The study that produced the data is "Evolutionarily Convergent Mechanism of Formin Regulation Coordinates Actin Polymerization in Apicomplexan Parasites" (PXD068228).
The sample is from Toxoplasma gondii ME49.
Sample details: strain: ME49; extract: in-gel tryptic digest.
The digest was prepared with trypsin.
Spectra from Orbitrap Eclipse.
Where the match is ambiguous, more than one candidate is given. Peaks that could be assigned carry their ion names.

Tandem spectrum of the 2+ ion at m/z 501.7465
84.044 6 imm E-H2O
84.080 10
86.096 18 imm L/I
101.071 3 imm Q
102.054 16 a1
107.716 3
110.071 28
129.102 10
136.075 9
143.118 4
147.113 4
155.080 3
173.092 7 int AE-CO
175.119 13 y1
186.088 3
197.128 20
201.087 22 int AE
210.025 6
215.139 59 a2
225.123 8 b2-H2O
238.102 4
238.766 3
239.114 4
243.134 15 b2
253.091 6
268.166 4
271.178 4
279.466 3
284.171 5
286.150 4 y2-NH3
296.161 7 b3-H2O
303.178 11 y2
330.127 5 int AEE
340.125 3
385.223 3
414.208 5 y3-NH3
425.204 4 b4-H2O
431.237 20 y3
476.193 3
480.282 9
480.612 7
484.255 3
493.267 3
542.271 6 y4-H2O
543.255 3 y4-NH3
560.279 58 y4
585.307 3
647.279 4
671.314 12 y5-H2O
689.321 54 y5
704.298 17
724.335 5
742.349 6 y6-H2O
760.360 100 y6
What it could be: {"ELAEEQQR": 0.99}
Formula: C40H67N13O17
Calculated mass: 1001.4778 Da
Precursor mass error: +0.7 ppm
Intensity explained: 70%
Bond coverage: 6 of 7
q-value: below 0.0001
Organism: Toxoplasma gondii
Neutral mass: 1001.478 Da
Residues whose order the peaks leave open: E1-L2